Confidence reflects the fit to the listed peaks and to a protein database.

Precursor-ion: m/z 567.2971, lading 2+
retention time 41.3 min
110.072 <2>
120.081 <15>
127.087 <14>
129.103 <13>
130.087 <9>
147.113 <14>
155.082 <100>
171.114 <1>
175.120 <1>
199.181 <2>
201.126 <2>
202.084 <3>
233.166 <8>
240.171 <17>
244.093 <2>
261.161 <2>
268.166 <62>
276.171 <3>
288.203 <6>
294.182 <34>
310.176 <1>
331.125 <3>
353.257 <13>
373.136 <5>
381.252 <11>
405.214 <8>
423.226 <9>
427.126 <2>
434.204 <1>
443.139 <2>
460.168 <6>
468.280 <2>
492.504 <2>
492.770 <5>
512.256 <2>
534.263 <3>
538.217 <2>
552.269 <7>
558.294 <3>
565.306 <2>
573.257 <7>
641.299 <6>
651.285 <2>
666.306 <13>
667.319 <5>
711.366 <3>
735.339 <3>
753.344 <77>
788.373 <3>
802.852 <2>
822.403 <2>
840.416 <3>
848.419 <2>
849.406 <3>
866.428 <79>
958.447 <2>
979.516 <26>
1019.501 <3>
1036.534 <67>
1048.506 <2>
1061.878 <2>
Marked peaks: 120.081 imm(F), 127.087 a2+, 129.103 y1-H2O+, 130.087 y1-NH3+, 147.113 y1+, 155.082 b2+, 171.114 GI internal, 201.126 LS internal, 202.084 SN internal, 240.171 a3+, 244.093 NE internal, 268.166 b3+, 276.171 y2-H2O+, 294.182 y2+, 331.125 SNE internal, 353.257 a4+, 373.136 NEE internal, 381.252 b4+, 405.214 y3-H2O+, 423.226 y3+, 460.168 SNEE internal, 468.280 b5+, 534.263 y4-H2O+, 552.269 y4+, 558.294 precursor-H2O++, 666.306 y5+, 711.366 b7+, 735.339 y6-H2O+, 753.344 y6+, 822.403 b8-H2O+, 840.416 b8+, 848.419 y7-H2O+, 849.406 y7-NH3+, 866.428 y7+, 979.516 y8+, 1019.501 y9-NH3+, 1036.534 y9+
Call: PGILSNEEFK [99%]
Mods: none | Calculated monoisotopic mass: 1132.5764 Da | Mass error: +2.8 ppm | Organism: Homo sapiens | Residues whose order the peaks leave open: none

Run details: Species: Homo sapiens. The spectra were recorded with HCD fragmentation.